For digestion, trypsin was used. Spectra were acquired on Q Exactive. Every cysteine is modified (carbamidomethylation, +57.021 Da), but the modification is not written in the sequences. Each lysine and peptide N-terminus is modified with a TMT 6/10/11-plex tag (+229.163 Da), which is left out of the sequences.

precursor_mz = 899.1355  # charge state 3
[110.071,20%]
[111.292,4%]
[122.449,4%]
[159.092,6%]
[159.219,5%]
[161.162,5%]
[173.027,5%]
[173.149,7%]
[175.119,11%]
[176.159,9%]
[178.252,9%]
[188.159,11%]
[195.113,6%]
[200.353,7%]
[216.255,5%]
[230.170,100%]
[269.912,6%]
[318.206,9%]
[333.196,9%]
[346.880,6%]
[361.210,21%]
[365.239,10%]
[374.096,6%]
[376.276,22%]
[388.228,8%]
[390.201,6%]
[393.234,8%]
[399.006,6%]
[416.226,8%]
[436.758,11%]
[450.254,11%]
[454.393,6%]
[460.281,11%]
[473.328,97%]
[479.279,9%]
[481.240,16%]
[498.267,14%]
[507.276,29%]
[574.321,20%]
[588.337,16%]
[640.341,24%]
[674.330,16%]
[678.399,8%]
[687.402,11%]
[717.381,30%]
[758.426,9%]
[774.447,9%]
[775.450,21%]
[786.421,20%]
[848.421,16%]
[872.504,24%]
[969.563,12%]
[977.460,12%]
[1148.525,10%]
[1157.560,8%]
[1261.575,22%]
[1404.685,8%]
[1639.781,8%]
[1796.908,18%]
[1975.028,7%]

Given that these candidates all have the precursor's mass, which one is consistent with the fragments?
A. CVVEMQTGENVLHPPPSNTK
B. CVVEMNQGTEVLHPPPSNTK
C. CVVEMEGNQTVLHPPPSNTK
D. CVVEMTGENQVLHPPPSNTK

Choice C, CVVEMEGNQTVLHPPPSNTK.

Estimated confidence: 99%
Assigned peaks: [(110.07, "H immonium"), (230.17, "intact tag"), (376.28, "y1"), (388.23, "y5^2"), (390.20, "b1"), (436.76, "y6^2"), (588.34, "b3"), (678.40, "y4"), (717.38, "b4"), (758.43, "y5-NH3"), (774.45, "y12^2"), (775.45, "y5"), (848.42, "b5"), (872.50, "y6"), (969.56, "y7"), (977.46, "b6"), (1148.53, "b8")]